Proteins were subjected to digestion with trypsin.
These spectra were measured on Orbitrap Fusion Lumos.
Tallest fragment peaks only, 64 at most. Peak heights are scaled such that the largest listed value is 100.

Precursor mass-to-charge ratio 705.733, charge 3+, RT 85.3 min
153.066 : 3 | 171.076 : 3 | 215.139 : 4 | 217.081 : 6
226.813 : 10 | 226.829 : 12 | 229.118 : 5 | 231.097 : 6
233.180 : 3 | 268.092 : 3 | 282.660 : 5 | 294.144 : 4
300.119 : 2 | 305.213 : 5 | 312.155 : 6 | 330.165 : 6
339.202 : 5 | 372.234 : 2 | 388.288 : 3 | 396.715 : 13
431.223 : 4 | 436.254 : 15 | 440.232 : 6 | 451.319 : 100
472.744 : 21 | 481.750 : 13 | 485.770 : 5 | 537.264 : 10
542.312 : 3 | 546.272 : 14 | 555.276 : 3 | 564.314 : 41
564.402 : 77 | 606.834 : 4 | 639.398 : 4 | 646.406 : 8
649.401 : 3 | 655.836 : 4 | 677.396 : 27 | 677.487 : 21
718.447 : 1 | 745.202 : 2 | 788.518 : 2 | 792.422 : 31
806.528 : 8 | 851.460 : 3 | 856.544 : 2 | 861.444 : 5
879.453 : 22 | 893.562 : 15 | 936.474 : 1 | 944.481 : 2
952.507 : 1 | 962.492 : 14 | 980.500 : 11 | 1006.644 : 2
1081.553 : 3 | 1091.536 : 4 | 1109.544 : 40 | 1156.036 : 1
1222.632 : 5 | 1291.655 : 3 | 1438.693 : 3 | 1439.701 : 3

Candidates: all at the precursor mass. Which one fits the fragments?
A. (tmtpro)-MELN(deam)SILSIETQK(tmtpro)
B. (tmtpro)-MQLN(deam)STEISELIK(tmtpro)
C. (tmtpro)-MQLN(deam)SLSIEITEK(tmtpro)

Select B ((tmtpro)-MQLN(deam)STEISELIK(tmtpro)).

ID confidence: 99%
Explained peaks: int SE 217.08, int LN(deam) 229.12, int TE 231.10, cleaved tag 305.21, int EIS-H2O 312.16, int EIS 330.17, b1 436.25, y1 451.32, b2 564.31, y2 564.40, a3 649.40, b3 677.40, y3 677.49, y4-H2O 788.52, b4 792.42, y4 806.53, a5 851.46, b5-H2O 861.44, b5 879.45, y5 893.56, a6 952.51, b6-H2O 962.49, b6 980.50, y6 1006.64, a7 1081.55, b7-H2O 1091.54, b7 1109.54, b8 1222.63, b9-H2O 1291.66, b10 1438.69, b10 13C 1439.70